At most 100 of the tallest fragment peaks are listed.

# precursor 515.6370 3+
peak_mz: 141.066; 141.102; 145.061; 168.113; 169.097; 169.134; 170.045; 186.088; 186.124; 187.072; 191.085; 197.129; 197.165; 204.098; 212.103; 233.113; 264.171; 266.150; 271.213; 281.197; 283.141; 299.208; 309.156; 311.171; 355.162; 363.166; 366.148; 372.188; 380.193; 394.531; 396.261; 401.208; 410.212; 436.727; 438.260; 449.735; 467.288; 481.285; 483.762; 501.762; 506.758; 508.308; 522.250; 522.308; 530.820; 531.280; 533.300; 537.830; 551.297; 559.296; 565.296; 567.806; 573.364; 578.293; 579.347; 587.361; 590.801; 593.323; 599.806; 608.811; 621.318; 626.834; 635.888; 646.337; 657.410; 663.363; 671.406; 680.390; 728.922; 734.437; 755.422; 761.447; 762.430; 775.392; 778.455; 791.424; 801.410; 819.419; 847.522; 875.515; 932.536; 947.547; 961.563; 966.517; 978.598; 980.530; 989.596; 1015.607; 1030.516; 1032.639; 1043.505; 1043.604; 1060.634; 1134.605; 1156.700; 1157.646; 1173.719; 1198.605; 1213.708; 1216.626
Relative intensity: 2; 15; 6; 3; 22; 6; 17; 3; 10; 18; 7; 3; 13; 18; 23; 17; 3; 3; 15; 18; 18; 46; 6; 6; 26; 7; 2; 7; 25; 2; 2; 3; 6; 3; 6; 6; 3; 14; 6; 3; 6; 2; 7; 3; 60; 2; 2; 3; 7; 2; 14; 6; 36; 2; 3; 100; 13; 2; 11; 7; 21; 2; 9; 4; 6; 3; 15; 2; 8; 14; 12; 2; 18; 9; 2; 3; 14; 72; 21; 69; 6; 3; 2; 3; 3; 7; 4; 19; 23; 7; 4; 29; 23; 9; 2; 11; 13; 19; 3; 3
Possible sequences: {"KGIPVYRFVLPANA": "99%"}
PTMs: none
Calculated mass: 1543.8875 Da
Explained intensity: 43%
Bond coverage: 8 of 13
Protein: Platelet glycoprotein 4 (Cd36, Q08857)
Location: 286-299
Precursor neutral mass: 1543.889 Da
Stretches of unproven order: K1-G2, V5-F8, N13-A14
Fragment ions: b10 2+ = 587.361, b9 2+ = 530.820, b3 = 299.208, b9-NH3 = 1043.604, y4-NH3 = 355.162, b9 = 1060.634, b2-NH3 = 169.097, y2-NH3 = 187.072, y2 = 204.098, b3-H2O = 281.197, int PAN = 283.141, int PVYRFV = 762.430, b12 2+ = 671.406, a3 = 271.213, b3-H2O 2+ = 141.102, b8 2+ = 481.285, b10 = 1173.719, b2 = 186.124, b11 2+ = 635.888, a9 = 1032.639, y4 = 372.188, int PVYRF = 663.363, b9-NH3 2+ = 522.308, y2-H2O = 186.088, b2-H2O = 168.113, b4 = 396.261, b8 = 961.563, y12 2+ = 680.390

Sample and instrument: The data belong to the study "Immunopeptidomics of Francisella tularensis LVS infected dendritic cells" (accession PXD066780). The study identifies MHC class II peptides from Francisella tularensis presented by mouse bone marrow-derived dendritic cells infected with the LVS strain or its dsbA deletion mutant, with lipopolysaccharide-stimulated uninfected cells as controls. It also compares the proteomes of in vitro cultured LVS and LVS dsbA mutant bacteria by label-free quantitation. The workflow contained no protease digestion step. Data were collected on Q Exactive.